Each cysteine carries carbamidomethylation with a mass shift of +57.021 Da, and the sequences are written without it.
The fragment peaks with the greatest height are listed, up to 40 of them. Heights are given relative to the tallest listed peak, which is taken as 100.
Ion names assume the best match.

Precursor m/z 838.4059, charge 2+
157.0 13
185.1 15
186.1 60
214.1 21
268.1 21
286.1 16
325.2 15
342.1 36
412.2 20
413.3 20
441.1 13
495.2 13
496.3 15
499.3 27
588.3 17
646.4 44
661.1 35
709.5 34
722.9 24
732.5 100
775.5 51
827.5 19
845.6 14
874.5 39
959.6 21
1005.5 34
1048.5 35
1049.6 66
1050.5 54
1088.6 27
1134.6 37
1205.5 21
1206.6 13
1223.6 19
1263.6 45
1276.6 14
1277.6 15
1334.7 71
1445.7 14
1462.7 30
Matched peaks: 268.1: y2+; 412.2: y4+; 499.3: y5+; 646.4: y6+; 775.5: y7+; 874.5: y8+; 1005.5: y9+; 1134.6: y10+; 1263.6: y11+; 1334.7: y12+; 1462.7: y13+; 214.1: b2+; 342.1: b3+; 413.3: b4+; 1445.7: y13-NH3+; 722.9: y13-H2O++; 186.1: a2+; 325.2: b3-NH3+ or y3+
Proposed peptide: NVQAEEMVEFSSGLK[Label:13C(6)15N(2)]
Assignment confidence: confident, 99%
Runners-up: none close
Monoisotopic mass: 1674.8014 Da | Precursor mass error: -2.5 ppm | Intensity explained: 51% | Backbone bonds with an ion: 11 of 14 | Organism: Homo sapiens | Residues whose order the peaks leave open: N1-V2, S12-G13, L14-K15

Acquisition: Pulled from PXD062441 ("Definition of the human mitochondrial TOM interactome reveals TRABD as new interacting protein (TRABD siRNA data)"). The specimen is from Homo sapiens. The protein sample was treated with trypsin for digestion. Instrument: Orbitrap Ascend; fragmentation: HCD. Fragment m/z values are accurate only to about 0.5.